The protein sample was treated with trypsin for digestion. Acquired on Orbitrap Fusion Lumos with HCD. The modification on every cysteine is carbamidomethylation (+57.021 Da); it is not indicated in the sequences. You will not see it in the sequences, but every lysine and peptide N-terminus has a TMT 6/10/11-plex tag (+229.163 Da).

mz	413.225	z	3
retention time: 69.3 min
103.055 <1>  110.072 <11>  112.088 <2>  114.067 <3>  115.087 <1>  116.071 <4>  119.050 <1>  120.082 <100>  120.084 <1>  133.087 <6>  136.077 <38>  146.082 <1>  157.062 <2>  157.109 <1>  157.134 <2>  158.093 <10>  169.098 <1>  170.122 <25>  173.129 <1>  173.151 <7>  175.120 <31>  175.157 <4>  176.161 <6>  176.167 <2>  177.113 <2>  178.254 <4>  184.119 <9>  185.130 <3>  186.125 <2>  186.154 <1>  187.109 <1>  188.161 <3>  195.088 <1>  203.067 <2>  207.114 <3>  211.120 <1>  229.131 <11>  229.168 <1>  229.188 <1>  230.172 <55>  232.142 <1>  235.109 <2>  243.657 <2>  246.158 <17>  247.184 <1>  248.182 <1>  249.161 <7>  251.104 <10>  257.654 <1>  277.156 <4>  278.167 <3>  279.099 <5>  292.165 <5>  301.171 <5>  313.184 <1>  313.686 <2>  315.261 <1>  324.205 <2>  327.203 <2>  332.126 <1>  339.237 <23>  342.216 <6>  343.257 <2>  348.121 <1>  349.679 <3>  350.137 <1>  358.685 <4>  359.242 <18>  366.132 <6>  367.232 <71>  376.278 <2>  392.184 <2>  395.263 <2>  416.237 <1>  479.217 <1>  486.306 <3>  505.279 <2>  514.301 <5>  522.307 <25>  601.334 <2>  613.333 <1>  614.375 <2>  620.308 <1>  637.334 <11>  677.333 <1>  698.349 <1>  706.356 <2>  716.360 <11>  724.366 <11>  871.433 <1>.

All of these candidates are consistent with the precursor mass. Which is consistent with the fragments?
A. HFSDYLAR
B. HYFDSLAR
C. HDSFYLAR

Which one? A, HFSDYLAR. A count of matched b and y ions gives 15 for A, 6 for B and 9 for C.

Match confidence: 99%
What each peak is: immonium F at 120.082 | b1 at 367.232 | intact tag at 230.172 | immonium Y at 136.077 | y1 at 175.120 | y4 at 522.307 | a1 at 339.237 | y3 at 359.242 | y2 at 246.158 | b4 at 716.360 | y5 at 637.334 | y2-NH3 at 229.131 | immonium H at 110.072 | y6 at 724.366 | y1-NH3 at 158.093 | internal-DY-CO at 251.104 | b1^2 at 184.119 | internal-YL-CO at 249.161 | internal-SDY at 366.132 | y3-NH3 at 342.216 | internal-DY at 279.099 | b3-H2O^2 at 292.165 | b3^2 at 301.171 | b2 at 514.301 | b4^2 at 358.685 | internal-YL at 277.156 | b4-H2O^2 at 349.679 | internal-LA at 185.130 | a2 at 486.306 | internal-FS-CO at 207.114 | internal-LA-CO at 157.134 | immonium R-NH3 at 112.088 | y6-H2O at 706.356 | y4-NH3 at 505.279 | internal-SD at 203.067 | b3 at 601.334 | internal-DYL at 392.184 | internal-FS at 235.109 | b4-H2O at 698.349 | internal-FSD-H2O at 332.126 | y1-H2O at 157.109 | b2^2 at 257.654 | y5-NH3 at 620.308 | internal-SDYL at 479.217 | internal-SDY-H2O at 348.121 | internal-FSD at 350.137 | y7 at 871.433